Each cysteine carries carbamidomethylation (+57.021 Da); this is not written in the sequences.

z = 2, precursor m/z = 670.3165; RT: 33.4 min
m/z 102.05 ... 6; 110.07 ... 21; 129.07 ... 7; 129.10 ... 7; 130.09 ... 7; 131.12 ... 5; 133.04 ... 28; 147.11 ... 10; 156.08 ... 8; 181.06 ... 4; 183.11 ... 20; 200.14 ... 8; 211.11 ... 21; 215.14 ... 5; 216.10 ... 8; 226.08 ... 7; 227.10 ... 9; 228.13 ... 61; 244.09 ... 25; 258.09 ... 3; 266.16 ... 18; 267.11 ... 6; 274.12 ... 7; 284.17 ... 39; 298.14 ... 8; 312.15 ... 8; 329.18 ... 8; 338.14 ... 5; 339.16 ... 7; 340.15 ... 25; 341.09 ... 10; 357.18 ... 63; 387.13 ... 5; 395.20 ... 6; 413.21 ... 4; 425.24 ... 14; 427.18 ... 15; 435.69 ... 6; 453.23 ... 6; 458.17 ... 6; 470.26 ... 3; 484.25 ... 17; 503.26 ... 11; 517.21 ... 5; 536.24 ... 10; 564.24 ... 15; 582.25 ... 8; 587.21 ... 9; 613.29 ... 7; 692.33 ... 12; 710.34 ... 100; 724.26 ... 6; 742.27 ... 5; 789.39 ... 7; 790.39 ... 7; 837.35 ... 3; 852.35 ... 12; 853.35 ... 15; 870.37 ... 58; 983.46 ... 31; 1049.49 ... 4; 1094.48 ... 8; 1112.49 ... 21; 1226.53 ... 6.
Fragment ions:
| m/z | ion |
|---|---|
| 147.11 | y_1 +K |
| 284.17 | y_2 +H |
| 413.21 | y_3 +E |
| 484.25 | y_4 +A |
| 613.29 | y_5 +E |
| 710.34 | y_6 +P |
| 870.37 | y_7 +C |
| 435.69 | y_7^2 |
| 983.46 | y_8 +L |
| 1112.49 | y_9 +E |
| 1226.53 | y_10 +N |
| 228.13 | b_2 +LN |
| 357.18 | b_3 +E |
| 470.26 | b_4 +L |
| 129.10 | y_1-H2O |
| 130.09 | y_1-NH3 |
| 266.16 | y_2-H2O |
| 395.20 | y_3-H2O |
| 692.33 | y_6-H2O |
| 852.35 | y_7-H2O |
| 853.35 | y_7-NH3 |
| 427.18 | y_7-NH3^2 |
| 1094.48 | y_9-H2O |
| 211.11 | b_2-NH3 |
| 339.16 | b_3-H2O |
| 340.15 | b_3-NH3 |
| 453.23 | b_4-NH3 |
| 200.14 | a_2 |
| 329.18 | a_3 |
| 216.10 | internal NE-CO |
| 226.08 | internal NE-H2O |
| 227.10 | internal PE |
| 244.09 | internal NE |
| 258.09 | internal CP |
| 267.11 | internal EH |
| 274.12 | internal LC |
| 298.14 | internal PEA |
| 338.14 | internal AEH |
| 387.13 | internal CPE |
| 458.17 | internal CPEA |
| 517.21 | internal NELC |
| 564.24 | internal PEAEH |
| 102.05 | imm. E |
| 110.07 | imm. H |
| 133.04 | imm. C(cam) |
Best candidate: LNELCPEAEHK (0.99)
Molecular formula: C56H90N16O20S
Error: -4.0 ppm
Intensity explained: 83%
Bonds covered: 10 of 10
Precursor neutral mass: 1338.618 Da
Order taken from the database: none

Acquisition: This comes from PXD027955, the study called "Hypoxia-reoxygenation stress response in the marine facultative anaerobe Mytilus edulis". Organism of origin: Mytilus edulis. The sample: material: digestive gland mitochondria; extract: phosphoprotein enrichment; treatment: hypoxia-reoxygenation (10 min anoxia, 15 min reoxygenation). Proteins were cut into peptides with trypsin. Spectra were acquired on Q Exactive.